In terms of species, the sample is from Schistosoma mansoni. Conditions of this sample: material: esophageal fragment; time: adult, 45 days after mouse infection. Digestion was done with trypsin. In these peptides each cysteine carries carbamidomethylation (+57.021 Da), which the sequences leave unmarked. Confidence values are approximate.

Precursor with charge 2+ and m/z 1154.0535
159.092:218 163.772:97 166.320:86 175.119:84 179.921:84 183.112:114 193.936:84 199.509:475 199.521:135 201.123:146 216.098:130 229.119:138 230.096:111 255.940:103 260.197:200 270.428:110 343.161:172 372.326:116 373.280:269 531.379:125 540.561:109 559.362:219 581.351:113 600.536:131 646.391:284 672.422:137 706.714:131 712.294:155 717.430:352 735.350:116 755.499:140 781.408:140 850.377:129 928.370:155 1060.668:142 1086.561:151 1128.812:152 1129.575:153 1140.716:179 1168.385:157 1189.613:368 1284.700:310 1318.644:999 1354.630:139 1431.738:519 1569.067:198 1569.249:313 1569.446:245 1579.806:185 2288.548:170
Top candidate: IDTNNNGFIEDDELASWILK
ID confidence: 90%
Modifications: none; Intensity explained: 41%; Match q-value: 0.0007; Observed mass: 2306.092 Da; Order taken from the database: I1-D2, T3-F8, D11-L14, L19-K20
Fragment matches:
W immonium 159.092
a2 201.123
int TN 216.098
b2 229.119
y2 260.197
y3 373.280
y4 559.362
y5 646.391
b7-17 712.294
y6 717.430
y10 1189.613
y11 1318.644
y12 1431.738